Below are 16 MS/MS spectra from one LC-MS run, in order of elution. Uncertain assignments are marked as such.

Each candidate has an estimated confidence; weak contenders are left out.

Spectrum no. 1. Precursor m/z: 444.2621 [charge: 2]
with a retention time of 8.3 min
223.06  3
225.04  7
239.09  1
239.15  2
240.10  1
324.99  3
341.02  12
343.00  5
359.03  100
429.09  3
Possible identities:
1. VRPK[+72.0211]MGK - 0.20
2. VRPKMGK[+72.0211] - 0.10
3. something unlisted - 0.70
The site of the modification is ambiguous.
Observed mass: 886.510 Da
Labelled peaks under the best match:
239.15  b2-NH3+

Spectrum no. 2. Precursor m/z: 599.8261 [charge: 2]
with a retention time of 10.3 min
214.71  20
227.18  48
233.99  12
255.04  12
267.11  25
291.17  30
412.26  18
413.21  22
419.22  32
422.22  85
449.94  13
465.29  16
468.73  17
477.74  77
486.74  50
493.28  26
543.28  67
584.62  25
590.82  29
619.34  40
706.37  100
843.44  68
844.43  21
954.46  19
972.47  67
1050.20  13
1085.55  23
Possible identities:
1. LLEHSK[+72.0211]GAGSK - 0.90
Mods: lactylation on K6
Calculated mass: 1197.6354 Da
Matched intensity: 84%
Bonds covered: 7 of 10
Observed mass: 1197.638 Da
Labelled peaks:
291.17  y3+
419.22  y5+
619.34  y6+
706.37  y7+
843.44  y8+
422.22  y8++
972.47  y9+
486.74  y9++
1085.55  y10+
543.28  y10++
227.18  b2+
493.28  b4+
413.21  y8-H2O++
954.46  y9-H2O+
477.74  y9-H2O++
465.29  a4+
590.82  p-H2O++
267.11  int(EH)

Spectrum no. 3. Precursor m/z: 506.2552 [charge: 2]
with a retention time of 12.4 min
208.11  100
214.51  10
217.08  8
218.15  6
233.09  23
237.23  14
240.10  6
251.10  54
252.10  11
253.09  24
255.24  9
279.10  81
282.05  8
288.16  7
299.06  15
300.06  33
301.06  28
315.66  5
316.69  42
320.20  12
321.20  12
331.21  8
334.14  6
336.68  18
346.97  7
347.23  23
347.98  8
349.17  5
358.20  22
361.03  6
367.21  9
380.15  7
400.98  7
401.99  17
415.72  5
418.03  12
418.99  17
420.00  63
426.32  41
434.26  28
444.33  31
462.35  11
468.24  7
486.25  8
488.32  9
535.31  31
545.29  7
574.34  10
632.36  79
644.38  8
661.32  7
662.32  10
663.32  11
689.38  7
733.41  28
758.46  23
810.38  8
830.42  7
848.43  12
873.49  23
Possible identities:
1. YDTPTSK[+72.0211]K - 0.85
2. YDTPTSKK[+72.0211] - 0.05
The site of the modification is ambiguous.
Mods: lactylation on K7
Calculated mass: 1010.4920 Da
Matched intensity: 37%
Bonds covered: 6 of 7
Observed mass: 1010.496 Da
Labelled peaks under the best match:
347.23  y2+
434.26  y3+
535.31  y4+
632.36  y5+
316.69  y5++
733.41  y6+
367.21  y6++
848.43  y7+
279.10  b2+
358.20  y6-H2O++
830.42  y7-H2O+
415.72  y7-H2O++
251.10  a2+
486.25  int(PTSK[+72.0211])

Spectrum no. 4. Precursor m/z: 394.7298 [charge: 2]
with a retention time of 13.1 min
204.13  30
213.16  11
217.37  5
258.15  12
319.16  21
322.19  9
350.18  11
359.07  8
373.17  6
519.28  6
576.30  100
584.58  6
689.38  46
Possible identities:
1. VLGK[+72.0211]DGK - 0.90
Mods: lactylation on K4
Calculated mass: 787.4440 Da
Matched intensity: 86%
Bonds covered: 5 of 6
Observed mass: 787.445 Da
Labelled peaks:
204.13  y2+
319.16  y3+
519.28  y4+
576.30  y5+
689.38  y6+
213.16  b2+
258.15  int(GK[+72.0211])
373.17  int(GK[+72.0211]D)

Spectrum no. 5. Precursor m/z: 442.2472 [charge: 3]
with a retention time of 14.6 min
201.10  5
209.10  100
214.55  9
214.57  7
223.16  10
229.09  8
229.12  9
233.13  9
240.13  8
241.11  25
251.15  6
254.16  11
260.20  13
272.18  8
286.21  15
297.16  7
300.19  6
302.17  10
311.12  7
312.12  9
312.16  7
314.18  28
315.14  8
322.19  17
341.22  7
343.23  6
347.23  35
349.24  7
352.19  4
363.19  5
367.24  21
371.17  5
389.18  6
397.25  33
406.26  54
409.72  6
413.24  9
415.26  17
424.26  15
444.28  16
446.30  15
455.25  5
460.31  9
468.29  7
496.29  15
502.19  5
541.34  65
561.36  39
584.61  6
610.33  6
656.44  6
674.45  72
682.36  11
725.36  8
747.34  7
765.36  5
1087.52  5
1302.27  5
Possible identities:
1. RPLENDGPVK[+72.0211]K - 0.60
2. RPLENDGPVKK[+72.0211] - 0.10
3. something unlisted - 0.30
The site of the modification is ambiguous.
Observed mass: 1323.720 Da
Labelled peaks under the best match:
347.23  y2+
446.30  y3+
272.18  y4++
254.16  b2+
367.24  b3+
496.29  b4+
610.33  b5+
725.36  b6+
240.13  b4-NH3++
297.16  b5-NH3++

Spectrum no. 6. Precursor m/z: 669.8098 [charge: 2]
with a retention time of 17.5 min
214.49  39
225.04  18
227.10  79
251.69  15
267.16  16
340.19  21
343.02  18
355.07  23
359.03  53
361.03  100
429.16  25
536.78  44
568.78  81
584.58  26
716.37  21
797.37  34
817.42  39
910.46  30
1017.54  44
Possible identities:
1. SDPELSK[+72.0211]SEM[+15.9949]K - 0.30
2. SDPELSKSEM[+15.9949]K[+72.0211] - 0.05
3. something unlisted - 0.65
The site of the modification is ambiguous.
Observed mass: 1337.605 Da
Labelled peaks under the best match:
797.37  y6+
910.46  y7+
568.78  y9++
429.16  b4+
536.78  y9-CH4SO++
340.19  int(PEL)

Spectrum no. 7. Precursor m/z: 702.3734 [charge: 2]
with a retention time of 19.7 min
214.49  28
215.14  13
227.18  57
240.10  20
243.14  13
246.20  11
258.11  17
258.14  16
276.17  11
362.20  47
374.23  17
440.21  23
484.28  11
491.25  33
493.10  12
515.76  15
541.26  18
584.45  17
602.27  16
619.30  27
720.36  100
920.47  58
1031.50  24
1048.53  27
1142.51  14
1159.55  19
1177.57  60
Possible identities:
1. LLEQK[+72.0211]TQESQK - 0.90
Mods: lactylation on K5
Calculated mass: 1402.7304 Da
Matched intensity: 74%
Bonds covered: 7 of 10
Observed mass: 1402.732 Da
Labelled peaks:
362.20  y3+
491.25  y4+
619.30  y5+
720.36  y6+
920.47  y7+
1048.53  y8+
1177.57  y9+
227.18  b2+
484.28  b4+
258.14  y2-NH3+
602.27  y5-NH3+
1031.50  y8-NH3+
215.14  int(LE-CO)
240.10  int(EQ-H2O)
243.14  int(LE)
258.11  int(EQ)

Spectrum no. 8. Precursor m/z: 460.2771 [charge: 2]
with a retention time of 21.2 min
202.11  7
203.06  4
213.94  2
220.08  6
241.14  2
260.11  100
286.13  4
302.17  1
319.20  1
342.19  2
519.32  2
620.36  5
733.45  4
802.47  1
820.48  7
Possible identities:
1. VSLTK[+72.0211]TAK - 0.40
2. something unlisted - 0.60
Observed mass: 918.540 Da
Labelled peaks:
319.20  y3+
519.32  y4+
620.36  y5+
733.45  y6+
820.48  y7+
302.17  y3-NH3+
802.47  y7-H2O+

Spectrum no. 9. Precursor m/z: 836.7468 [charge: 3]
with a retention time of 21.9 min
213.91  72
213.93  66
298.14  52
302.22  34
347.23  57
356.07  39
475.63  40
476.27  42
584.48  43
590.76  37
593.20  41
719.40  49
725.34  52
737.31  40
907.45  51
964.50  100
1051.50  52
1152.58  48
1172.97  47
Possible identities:
1. NEKPTQSVSSPEATSGSTGSVEK[+72.0211]K isolated at M+1 - 0.35
2. something unlisted - 0.65
Observed mass: 2507.219 Da (M+1 peak)
Labelled peaks:
347.23  y2+
476.27  y3+
719.40  y6+
964.50  y9+
1152.58  y11+
298.14  int(PEA)

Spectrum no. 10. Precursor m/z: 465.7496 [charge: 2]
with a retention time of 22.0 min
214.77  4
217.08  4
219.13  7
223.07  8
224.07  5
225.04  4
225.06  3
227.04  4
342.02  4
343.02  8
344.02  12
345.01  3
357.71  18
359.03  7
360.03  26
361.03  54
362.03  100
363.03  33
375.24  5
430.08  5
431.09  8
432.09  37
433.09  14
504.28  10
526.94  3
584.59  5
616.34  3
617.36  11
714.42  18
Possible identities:
1. TDPLEK[+72.0211]R - 0.90
Mods: lactylation on K6
Calculated mass: 929.4818 Da
Matched intensity: 15%
Bonds covered: 4 of 6
Observed mass: 929.485 Da
Labelled peaks:
375.24  y2+
504.28  y3+
617.36  y4+
714.42  y5+
357.71  y5++
217.08  b2+

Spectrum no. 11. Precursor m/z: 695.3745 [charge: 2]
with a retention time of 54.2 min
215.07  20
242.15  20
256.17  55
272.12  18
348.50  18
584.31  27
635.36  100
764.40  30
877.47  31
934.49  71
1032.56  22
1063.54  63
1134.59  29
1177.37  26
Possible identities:
1. LAAAEGLEPK[+72.0211]YR - 0.90
Mods: lactylation on K10
Calculated mass: 1388.7300 Da
Matched intensity: 72%
Bonds covered: 6 of 11
Observed mass: 1388.734 Da
Labelled peaks:
635.36  y4+
764.40  y5+
877.47  y6+
934.49  y7+
1063.54  y8+
1134.59  y9+
256.17  b3+

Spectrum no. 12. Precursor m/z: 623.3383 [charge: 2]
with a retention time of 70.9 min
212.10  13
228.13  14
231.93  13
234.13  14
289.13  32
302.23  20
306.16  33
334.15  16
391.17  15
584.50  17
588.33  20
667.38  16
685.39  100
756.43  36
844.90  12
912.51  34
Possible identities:
1. WFGVAPPK[+72.0211]SGK - 0.85
2. something unlisted - 0.15
Mods: lactylation on K8
Calculated mass: 1244.6554 Da
Matched intensity: 70%
Bonds covered: 5 of 10
Observed mass: 1244.662 Da
Labelled peaks:
588.33  y5+
685.39  y6+
756.43  y7+
912.51  y9+
334.15  b2+
391.17  b3+
667.38  y6-H2O+
306.16  a2+
228.13  int(GVA)

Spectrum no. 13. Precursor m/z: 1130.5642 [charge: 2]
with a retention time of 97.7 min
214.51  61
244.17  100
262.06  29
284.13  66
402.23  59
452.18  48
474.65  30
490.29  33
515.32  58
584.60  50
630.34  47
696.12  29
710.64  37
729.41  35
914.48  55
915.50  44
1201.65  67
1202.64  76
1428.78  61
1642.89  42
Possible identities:
1. GEGPEFDVNLSK[+72.0211]ANVDISAPK isolated at M+1 - 0.40
2. something unlisted - 0.60
Observed mass: 2259.114 Da (M+1 peak)
Labelled peaks:
244.17  y2+
402.23  y4+
515.32  y5+
630.34  y6+
729.41  y7+
914.48  y9+
1201.65  y11+
1428.78  y13+
1642.89  y15+
452.18  b5-H2O+
284.13  int(EGP)

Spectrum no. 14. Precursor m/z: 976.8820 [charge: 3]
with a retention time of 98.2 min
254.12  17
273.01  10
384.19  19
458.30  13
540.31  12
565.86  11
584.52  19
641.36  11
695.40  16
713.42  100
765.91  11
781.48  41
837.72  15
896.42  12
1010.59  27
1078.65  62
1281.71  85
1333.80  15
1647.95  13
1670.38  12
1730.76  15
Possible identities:
1. K[+72.0211]PKIEIPVTPTGQSVPSSPSIPGTPTLK - 0.20
2. KPK[+72.0211]IEIPVTPTGQSVPSSPSIPGTPTLK - 0.15
3. something unlisted - 0.65
The site of the modification is ambiguous.
Observed mass: 2927.624 Da
Labelled peaks under the best match:
458.30  y4+
713.42  y7+
1010.59  y10+
1281.71  y13+
641.36  y13++
781.48  b6+
1078.65  b9+
1333.80  b12+
1647.95  b15+
695.40  y7-H2O+
540.31  y11-H2O++
384.19  int(PTGQ)

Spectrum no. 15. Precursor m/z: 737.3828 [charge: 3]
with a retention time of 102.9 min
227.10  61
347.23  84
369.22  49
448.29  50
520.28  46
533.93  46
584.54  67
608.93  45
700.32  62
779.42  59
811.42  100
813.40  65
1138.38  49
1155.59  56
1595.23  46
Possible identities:
1. ESDLPSAILQTSGVSEFTK[+72.0211]K isolated at M+1 - 0.35
2. something unlisted - 0.65
Observed mass: 2209.127 Da (M+1 peak)
Labelled peaks:
347.23  y2+
811.42  y6+
700.32  b7+
813.40  b8+
1155.59  b11+

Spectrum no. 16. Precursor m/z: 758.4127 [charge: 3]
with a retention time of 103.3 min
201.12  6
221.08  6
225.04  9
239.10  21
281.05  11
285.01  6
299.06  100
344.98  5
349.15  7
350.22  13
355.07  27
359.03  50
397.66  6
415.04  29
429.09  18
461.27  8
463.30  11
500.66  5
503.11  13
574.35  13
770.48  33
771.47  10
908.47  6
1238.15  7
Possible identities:
1. LVHLPSC[+57.0215]TVFSNFPVIK[+72.0211]NK isolated at M+1 - 0.35
2. something unlisted - 0.65
Observed mass: 2272.216 Da (M+1 peak)
Labelled peaks:
461.27  y3+
574.35  y4+
770.48  y6+
350.22  b3+
463.30  b4+
908.47  b8+

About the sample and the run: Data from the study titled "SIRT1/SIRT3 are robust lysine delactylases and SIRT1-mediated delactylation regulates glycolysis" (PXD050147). The sample comes from Homo sapiens. Conditions of this sample: strain: HepG2; material: cells; health: hepatoblastoma; genotype: wild type; extract: lysine lactylation peptide enrichment (pan anti-Kla). Proteins were subjected to digestion with trypsin. Instrument: Q Exactive HF; fragmentation: HCD.